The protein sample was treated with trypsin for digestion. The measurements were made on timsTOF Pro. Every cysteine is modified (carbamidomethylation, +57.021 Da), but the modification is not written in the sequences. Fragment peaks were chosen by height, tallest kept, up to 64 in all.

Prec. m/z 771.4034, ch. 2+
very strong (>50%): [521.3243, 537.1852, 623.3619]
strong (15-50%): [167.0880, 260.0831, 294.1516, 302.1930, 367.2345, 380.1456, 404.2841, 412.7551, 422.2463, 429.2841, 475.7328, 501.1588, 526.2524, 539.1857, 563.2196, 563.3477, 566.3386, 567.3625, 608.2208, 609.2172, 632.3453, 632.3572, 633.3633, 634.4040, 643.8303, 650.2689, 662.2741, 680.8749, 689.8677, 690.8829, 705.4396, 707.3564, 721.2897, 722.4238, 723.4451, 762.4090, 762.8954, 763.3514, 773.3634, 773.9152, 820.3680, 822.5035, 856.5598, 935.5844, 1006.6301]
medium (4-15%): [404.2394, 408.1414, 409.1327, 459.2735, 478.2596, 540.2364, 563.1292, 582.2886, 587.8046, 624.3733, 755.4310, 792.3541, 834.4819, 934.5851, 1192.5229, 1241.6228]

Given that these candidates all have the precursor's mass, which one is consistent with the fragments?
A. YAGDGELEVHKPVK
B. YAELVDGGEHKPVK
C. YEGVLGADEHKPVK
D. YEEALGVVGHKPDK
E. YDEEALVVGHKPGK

E
A count of matched b and y ions gives 1 for A, 1 for B, 1 for C, 1 for D and 13 for E.

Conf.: 99%
What each peak is: {"a3": 380.15, "b3": 408.14, "y4": 429.28, "y9-NH3++": 459.27, "b4": 537.19, "y5": 566.34, "b5": 608.22, "y6": 623.36, "y12++": 632.36, "y13-H2O++": 680.87, "y13++": 689.87, "b6": 721.29, "y7": 722.42, "precursor-H2O++": 762.41, "precursor-NH3++": 762.90, "b7": 820.37, "y9": 934.59, "y9 isotope": 935.58, "b11": 1241.62}